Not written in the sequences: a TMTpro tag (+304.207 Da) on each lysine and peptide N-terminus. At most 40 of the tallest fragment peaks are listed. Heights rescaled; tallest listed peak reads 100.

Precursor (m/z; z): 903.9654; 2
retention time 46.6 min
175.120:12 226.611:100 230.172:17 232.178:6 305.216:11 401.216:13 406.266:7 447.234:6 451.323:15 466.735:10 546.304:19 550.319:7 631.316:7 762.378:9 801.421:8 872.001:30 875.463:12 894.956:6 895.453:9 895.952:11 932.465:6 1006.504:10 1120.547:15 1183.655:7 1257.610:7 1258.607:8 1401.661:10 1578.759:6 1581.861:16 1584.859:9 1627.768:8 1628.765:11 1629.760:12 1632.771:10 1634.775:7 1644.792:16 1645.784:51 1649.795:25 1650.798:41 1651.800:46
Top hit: TGSHNMLSEVANSR (confidence 99%)
Modified residues: only the fixed ones; Calculated monoisotopic mass: 1805.9015 Da; Organism: Mus musculus; Neutral mass: 1805.916 Da; Order taken from the database: G2-S3, S8-E9, A11-S13
Explained peaks: y5 at 546.30; y10 at 1120.55; y8 at 875.46; y1 at 175.12; tag ion at 305.22; parent-NH3(2+) isotope at 895.95; y13 at 1401.66; y9 at 1006.50; y7 at 762.38; parent-NH3(2+) at 895.45; b5 at 801.42; y11 isotope at 1258.61; b3 at 550.32; b9(2+) at 631.32; b1 at 406.27; y11 at 1257.61; parent-H2O(2+) at 894.96; b6 at 932.47; y4 at 447.23

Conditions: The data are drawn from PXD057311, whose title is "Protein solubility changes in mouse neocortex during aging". The material is from Mus musculus. Digest: trypsin. MS/MS on Orbitrap Exploris 480, fragmentation by HCD.